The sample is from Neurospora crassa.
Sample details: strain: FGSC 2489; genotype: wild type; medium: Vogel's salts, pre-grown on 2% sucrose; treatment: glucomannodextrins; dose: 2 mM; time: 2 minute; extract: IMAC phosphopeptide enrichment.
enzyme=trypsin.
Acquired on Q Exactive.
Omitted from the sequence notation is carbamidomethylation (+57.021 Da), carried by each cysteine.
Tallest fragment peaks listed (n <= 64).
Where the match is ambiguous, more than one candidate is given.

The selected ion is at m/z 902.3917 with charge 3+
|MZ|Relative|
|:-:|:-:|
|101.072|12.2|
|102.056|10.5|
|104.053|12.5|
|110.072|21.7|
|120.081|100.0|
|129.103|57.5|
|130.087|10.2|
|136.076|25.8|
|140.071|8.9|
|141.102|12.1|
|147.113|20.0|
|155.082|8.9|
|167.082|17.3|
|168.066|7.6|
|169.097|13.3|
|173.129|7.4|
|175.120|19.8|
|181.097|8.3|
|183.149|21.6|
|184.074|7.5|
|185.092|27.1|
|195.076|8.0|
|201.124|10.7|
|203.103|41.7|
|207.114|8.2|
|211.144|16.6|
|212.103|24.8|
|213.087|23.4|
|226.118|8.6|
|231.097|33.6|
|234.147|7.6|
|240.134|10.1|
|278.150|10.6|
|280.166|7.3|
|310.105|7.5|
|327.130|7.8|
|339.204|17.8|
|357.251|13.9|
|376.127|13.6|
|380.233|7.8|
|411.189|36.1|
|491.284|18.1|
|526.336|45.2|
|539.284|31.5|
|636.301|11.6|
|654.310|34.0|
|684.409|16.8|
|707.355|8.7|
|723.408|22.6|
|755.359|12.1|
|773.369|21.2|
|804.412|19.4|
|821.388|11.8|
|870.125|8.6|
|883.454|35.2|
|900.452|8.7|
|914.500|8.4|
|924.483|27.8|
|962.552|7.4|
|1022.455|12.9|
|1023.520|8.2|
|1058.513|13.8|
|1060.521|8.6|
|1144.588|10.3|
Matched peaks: y1 +K = 147.113, y3 +PL = 357.251, y7 = 821.388, y10 +GGS = 1022.455, b2 +DP = 213.087, b3 +N = 327.130, y1-H2O = 129.103, y1-NH3 = 130.087, y7-H3PO4 = 723.408, y10-H3PO4 = 924.483, b2-H2O = 195.076, b3-NH3 = 310.105, a2 = 185.092, E immonium = 102.056, M immonium = 104.053, H immonium = 110.072, F immonium = 120.081, Y immonium = 136.076
Possible sequences:
1) DPNPYFSHGGFMSFVGGSPAES[Phospho]PLK	0.90
Mods: phosphorylation on S22
Elemental formula: C120H170N29O39PS
Theoretical neutral mass: 2704.1669 Da
Explained intensity: 37%
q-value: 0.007
Protein match: CBM21 domain-containing protein (NCU08779, U9W3Q8)
Taxon: Neurospora crassa
Order taken from the database: D1-P2, P4-V15, G16-S18, P19-S22, P23-L24